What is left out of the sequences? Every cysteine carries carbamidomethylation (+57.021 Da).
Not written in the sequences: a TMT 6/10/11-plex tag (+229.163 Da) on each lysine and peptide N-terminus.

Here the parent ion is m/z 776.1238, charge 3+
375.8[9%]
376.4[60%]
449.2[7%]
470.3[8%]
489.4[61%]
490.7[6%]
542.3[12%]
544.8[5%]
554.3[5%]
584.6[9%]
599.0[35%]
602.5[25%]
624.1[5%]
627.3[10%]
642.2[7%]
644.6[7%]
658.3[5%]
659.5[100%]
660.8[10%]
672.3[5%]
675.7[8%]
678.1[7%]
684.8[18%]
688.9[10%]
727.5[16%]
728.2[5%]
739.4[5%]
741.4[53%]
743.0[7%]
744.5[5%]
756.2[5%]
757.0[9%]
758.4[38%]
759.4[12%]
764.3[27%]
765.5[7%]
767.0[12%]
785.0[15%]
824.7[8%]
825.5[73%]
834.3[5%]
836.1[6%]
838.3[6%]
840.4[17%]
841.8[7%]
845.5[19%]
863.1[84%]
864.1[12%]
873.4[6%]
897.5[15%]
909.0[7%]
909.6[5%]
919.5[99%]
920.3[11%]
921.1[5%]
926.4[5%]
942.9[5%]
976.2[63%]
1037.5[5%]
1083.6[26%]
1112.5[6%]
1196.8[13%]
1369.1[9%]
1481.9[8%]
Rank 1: GQGPSALGWIGDLSVGLLK (prob. 0.99)
Mods: only the fixed ones; Precursor error: +1.4 ppm; Matched intensity: 75%; Backbone bonds with an ion: 14 of 18; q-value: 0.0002; From protein: Separase (PAPYR_9945, A0ABQ8UCN3); Position in protein: 2373-2391; Neutral mass: 2325.350 Da; Residues the ladder does not order: G1-S5
Explained peaks: 376.4 y1, 489.4 y2, 602.5 y3, 659.5 y4, 758.4 y5, 845.5 y6, 836.1 y14^2+, 727.5 b6, 840.4 b7, 897.5 b8, 1083.6 b9, 542.3 b9^2+, 1196.8 b10, 599.0 b10^2+, 627.3 b11^2+, 684.8 b12^2+, 1481.9 b13, 741.4 b13^2+, 785.0 b14^2+, 863.1 b16^2+, 919.5 b17^2+, 976.2 b18^2+, 825.5 b15-H2O^2+, 759.4 y5 iso1

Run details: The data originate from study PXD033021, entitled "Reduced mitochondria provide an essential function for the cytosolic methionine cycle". The sample derives from Paratrimastix pyriformis. Sample details: material: cells; tmt channels: differential centrifugation subcellular fractions (LOPIT). The proteins were cleaved with trypsin. Instrument used: Orbitrap Fusion. Fragmentation used: CID. Fragment masses are of low resolution, good to about 0.5 m/z.